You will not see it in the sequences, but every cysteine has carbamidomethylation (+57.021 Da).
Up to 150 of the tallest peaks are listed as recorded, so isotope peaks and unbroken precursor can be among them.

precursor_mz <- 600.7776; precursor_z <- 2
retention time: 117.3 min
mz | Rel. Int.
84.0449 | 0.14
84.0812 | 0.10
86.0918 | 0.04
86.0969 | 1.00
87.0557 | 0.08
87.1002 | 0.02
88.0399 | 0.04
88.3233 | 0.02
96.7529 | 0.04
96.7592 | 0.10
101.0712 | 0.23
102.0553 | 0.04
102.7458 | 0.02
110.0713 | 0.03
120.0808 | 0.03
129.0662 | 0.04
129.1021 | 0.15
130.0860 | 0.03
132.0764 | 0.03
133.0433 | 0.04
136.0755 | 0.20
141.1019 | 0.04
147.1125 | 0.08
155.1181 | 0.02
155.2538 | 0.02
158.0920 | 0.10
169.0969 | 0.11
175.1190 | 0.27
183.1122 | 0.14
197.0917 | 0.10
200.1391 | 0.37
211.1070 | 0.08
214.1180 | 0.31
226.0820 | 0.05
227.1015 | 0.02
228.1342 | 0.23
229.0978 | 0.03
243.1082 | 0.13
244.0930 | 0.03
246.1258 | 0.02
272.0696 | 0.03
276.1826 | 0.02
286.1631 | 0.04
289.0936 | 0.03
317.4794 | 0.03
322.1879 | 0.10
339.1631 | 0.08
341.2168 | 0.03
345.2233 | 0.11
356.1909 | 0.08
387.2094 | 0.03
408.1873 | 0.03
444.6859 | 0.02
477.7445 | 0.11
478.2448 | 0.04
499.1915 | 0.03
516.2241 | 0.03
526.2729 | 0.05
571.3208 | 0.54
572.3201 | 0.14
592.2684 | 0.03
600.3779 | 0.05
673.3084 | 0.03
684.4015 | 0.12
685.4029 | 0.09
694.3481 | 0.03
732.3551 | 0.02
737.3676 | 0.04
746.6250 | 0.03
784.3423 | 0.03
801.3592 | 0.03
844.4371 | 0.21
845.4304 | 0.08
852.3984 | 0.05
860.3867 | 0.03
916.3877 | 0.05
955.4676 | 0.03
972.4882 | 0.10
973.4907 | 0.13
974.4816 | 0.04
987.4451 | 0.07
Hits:
- VNADQM[+15.9949]GFFR - 99%
Formula: C52H77N15O16S
Precursor error: +1.1 ppm
Bonds covered: 7 of 9
Protein match: Aminopeptidase (TRIADDRAFT_63983, B3S0G8)
Protein positions: 608-617
Observed mass: 1199.541 Da
Residues whose order the peaks leave open: V1-N2, G7-F8
Assigned peaks: 214.1180 (b2) | 175.1190 (y1) | 101.0712 (imm. Q) | 84.0449 (imm. Q-NH3) | 158.0920 (y1-NH3) | 322.1879 (y2) | 197.0917 (b2-NH3) | 87.0557 (imm. N) | 987.4451 (y8) | 526.2729 (y4) | 916.3877 (y7) | 852.3984 (y7-CH4SO) | 88.0399 (imm. D) | 737.3676 (y6-CH4SO) | 673.3084 (y5) | 784.3423 (y6-NH3) | 801.3592 (y6) | 120.0808 (imm. F) | 592.2684 (p-NH3++)
Looks chimeric with: INQCLPEGIR [z=2] - 228.1342 (b2) | 345.2233 (y3) | 356.1909 (b3) | 516.2241 (b4) | 571.3208 (y5) | 684.4015 (y6) | 972.4882 (y8)

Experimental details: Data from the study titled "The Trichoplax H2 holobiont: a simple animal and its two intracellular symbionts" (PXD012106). Taxon: Trichoplax sp. H2. The sample: material: whole animals. Protease for the digest: trypsin. Instrument: Q Exactive (fragmentation by HCD).